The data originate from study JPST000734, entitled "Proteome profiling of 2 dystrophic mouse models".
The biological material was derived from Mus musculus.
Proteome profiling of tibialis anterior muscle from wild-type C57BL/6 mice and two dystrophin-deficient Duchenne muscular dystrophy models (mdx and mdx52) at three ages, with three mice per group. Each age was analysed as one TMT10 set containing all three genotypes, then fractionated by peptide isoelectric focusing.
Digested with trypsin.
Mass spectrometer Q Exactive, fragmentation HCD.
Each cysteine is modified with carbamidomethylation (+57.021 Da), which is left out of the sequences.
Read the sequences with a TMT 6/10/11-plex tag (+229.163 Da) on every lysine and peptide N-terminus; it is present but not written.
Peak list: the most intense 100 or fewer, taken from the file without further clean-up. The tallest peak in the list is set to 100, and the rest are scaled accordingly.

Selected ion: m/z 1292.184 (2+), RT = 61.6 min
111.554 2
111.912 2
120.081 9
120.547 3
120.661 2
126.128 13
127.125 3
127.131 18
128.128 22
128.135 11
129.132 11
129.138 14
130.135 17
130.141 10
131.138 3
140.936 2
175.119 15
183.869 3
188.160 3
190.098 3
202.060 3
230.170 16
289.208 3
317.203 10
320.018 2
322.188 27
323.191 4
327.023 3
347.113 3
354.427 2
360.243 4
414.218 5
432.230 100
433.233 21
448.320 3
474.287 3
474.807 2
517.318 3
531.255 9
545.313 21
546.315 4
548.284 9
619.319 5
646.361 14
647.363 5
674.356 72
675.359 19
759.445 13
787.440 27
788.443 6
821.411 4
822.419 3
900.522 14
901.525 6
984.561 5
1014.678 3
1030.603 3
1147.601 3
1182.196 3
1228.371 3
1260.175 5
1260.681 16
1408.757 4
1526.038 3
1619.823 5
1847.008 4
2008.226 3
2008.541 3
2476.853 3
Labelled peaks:
y1	175.119
y2	322.188
y4	548.284
y5	619.319
y7	821.411
y10	1147.601
b1	317.203
b2	432.230
b3	545.313
b4	674.356
b5	787.440
b6	900.522
y4-NH3	531.255
b2-H2O	414.218
a1	289.208
a3	517.318
a4	646.361
a5	759.445
imm. F	120.081
intact tag	230.170
reporter	126.128
reporter	127.125
reporter	127.131
reporter	128.128
reporter	128.135
reporter	129.132
reporter	129.138
reporter	130.135
reporter	130.141
reporter	131.138
y2 13C	323.191
b2 13C	433.233
b3 13C	546.315
a4 13C	647.363
b4 13C	675.359
b5 13C	788.443
y7 13C	822.419
b6 13C	901.525
First choice: SDIEILM(ox)EFLLNVTTAPEFR
Conf.: very strong
Also possible: none
Calculated mass: 2582.3505 Da | Bonds covered: 12 of 19 | Species: Mus musculus | Order taken from the database: M7-L10, L11-V13, P17-E18